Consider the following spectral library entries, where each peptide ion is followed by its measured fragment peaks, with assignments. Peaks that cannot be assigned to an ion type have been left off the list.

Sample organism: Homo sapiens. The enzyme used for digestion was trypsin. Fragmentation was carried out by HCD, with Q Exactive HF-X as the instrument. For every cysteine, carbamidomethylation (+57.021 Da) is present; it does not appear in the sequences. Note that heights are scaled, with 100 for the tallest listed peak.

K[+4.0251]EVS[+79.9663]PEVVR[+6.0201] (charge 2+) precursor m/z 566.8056
517.817/100 precursor-H3PO4²⁺
773.465/81 y7-H3PO4
344.212/73 b3-NH3
605.373/66 y5
902.505/65 y8-H3PO4
674.394/28 y6-H3PO4
430.261/22 b4-H3PO4
244.160/21 b2-H2O
227.103/18 int. PE
379.276/10 y3
387.235/10 y7-H3PO4²⁺
558.292/8 precursor-NH3²⁺
262.171/8 b2
Assignment confidence: 99%

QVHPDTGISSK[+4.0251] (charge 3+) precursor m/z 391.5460
325.203/100 y3
348.167/72 b3-NH3
718.319/42 b7-NH3
347.183/38 b3-H2O
238.170/36 y2
808.437/33 y8
495.308/29 y5
596.357/29 y6
560.248/26 b5-NH3
210.124/22 b2-H2O
213.087/18 int. PD
711.385/18 y7
280.135/15 b5-H2O²⁺
438.289/15 y4
404.721/14 y8²⁺
717.331/11 b7-H2O
365.194/11 b3
220.160/11 y2-H2O
237.136/11 int. VH
371.155/9 int. PDTG
661.295/8 b6-NH3
307.192/7 y3-H2O
385.541/6 precursor-H2O³⁺
831.401/6 b8-NH3
314.135/5 int. PDT
Assignment confidence: 99%